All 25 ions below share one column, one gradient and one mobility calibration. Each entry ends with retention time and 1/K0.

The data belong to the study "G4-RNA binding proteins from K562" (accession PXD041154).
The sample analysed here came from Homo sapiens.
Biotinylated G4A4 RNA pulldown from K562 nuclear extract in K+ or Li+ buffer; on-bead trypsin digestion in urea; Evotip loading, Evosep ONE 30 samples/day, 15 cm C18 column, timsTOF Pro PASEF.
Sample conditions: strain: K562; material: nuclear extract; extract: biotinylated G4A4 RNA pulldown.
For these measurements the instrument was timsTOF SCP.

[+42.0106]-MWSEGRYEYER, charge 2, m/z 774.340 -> 1/K0 1.016, RT 27.3 min
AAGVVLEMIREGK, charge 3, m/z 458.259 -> 1/K0 0.772, RT 27.6 min
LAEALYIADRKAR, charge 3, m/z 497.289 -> 1/K0 0.819, RT 17.6 min
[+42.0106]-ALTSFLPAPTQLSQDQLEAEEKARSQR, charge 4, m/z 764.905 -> 1/K0 0.926, RT 37.1 min
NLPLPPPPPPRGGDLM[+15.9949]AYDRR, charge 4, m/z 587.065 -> 1/K0 0.847, RT 22.4 min
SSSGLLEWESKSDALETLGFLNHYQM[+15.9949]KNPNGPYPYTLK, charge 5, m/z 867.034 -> 1/K0 1.071, RT 39.3 min
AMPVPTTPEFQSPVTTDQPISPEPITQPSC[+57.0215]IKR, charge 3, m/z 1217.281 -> 1/K0 1.114, RT 30.4 min
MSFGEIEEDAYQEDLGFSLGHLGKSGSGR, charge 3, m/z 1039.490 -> 1/K0 1.083, RT 39.3 min
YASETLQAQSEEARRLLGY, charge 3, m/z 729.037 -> 1/K0 0.869, RT 32.3 min
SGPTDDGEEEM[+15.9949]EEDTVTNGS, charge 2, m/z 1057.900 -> 1/K0 1.088, RT 16.9 min
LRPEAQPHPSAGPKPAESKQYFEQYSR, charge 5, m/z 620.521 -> 1/K0 0.921, RT 16.1 min
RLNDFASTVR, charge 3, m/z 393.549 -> 1/K0 0.741, RT 16.8 min
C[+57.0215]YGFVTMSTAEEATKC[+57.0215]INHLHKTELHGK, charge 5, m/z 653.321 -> 1/K0 0.875, RT 26.0 min
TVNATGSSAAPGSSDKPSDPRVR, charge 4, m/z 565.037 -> 1/K0 0.843, RT 10.9 min
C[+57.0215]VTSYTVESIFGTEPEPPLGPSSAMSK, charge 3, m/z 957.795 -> 1/K0 1.007, RT 39.7 min
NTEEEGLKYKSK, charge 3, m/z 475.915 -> 1/K0 0.732, RT 8.8 min
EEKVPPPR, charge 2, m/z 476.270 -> 1/K0 0.821, RT 16.3 min
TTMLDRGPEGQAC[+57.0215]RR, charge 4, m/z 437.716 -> 1/K0 0.733, RT 12.1 min
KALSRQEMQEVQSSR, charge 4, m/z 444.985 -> 1/K0 0.725, RT 11.9 min
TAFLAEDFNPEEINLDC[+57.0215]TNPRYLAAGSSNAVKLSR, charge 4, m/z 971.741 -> 1/K0 1.139, RT 35.6 min
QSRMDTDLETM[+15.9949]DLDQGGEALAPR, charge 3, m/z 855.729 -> 1/K0 0.919, RT 24.3 min
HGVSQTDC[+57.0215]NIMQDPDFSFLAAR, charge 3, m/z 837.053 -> 1/K0 0.896, RT 34.1 min
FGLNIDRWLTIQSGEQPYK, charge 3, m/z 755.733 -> 1/K0 0.885, RT 38.7 min
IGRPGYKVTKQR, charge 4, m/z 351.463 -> 1/K0 0.670, RT 7.5 min
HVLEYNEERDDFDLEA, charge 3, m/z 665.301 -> 1/K0 0.823, RT 26.3 min